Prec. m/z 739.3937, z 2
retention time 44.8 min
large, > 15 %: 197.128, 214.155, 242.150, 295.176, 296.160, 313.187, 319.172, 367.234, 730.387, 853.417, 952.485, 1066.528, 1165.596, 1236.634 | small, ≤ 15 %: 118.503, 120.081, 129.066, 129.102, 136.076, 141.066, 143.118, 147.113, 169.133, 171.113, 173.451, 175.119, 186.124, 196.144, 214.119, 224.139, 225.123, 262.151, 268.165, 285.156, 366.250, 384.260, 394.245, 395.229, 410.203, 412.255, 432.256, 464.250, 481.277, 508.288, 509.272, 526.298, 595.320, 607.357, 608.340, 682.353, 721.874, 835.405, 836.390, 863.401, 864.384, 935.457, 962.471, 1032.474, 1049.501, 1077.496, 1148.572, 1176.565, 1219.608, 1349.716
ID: QLAVNVNGSYIGSR (0.99)
Molecular formula: C63H104N20O21
Mass error: +2.9 ppm
Explained intensity: 86%
Bond coverage: 12 of 13
Taxon: Sulfurospirillum multivorans
Annotated peaks:
mz,ion
136.076,immonium Y
143.118,int. AV-CO
171.113,int. AV
175.119,y1
186.124,int. VN-CO
214.119,int. VN
214.155,a2
224.139,b2-H2O
225.123,b2-NH3
242.150,b2
262.151,y2
285.156,int. AVN
295.176,b3-H2O
296.160,b3-NH3
313.187,b3
319.172,y3
384.260,a4
394.245,b4-H2O
395.229,b4-NH3
412.255,b4
432.256,y4
508.288,b5-H2O
509.272,b5-NH3
526.298,b5
595.320,y5
607.357,b6-H2O
608.340,b6-NH3
682.353,y6
730.387,precursor-H2O^2
835.405,y8-H2O
836.390,y8-NH3
853.417,y8
935.457,y9-NH3
952.485,y9
1049.501,y10-NH3
1066.528,y10
1148.572,y11-NH3
1165.596,y11
1219.608,y12-NH3
1236.634,y12
1349.716,y13

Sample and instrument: Species in the dataset: Sulfurospirillum multivorans and Sulfurospirillum cavolei NBRC 109482. Sample details: material: cells; extract: crude extract, short SDS gel cleanup. Digestion of the proteins employed trypsin. Fragmentation was carried out by HCD, with Orbitrap Fusion as the instrument.